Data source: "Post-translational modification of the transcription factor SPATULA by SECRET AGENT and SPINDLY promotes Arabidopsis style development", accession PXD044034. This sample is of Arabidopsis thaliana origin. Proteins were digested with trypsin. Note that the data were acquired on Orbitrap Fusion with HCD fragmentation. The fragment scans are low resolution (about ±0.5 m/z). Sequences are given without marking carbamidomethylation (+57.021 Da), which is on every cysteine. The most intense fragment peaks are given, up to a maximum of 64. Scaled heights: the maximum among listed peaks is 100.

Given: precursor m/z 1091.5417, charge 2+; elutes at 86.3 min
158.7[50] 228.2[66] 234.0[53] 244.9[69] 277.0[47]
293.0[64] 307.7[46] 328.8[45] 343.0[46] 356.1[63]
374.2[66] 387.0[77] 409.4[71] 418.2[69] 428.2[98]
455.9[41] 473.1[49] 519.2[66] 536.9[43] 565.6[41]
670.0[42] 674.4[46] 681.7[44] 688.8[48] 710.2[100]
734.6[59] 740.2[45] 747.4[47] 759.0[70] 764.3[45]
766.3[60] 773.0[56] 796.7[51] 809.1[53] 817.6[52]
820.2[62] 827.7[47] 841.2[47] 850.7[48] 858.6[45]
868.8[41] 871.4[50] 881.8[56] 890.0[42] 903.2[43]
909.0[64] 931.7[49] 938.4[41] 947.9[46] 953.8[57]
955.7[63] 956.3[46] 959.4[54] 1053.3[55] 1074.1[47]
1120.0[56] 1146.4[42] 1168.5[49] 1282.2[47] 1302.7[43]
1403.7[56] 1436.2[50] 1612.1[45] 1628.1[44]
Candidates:
- EDEYVQLSVDLASDVTALSK (0.80)
Observed mass: 2181.069 Da
Fragment matches:
234.0: y2
244.9: b2
356.1: b3-H2O
374.2: b3
418.2: y4
519.2: y5
536.9: b4
764.3: b6
820.2: y8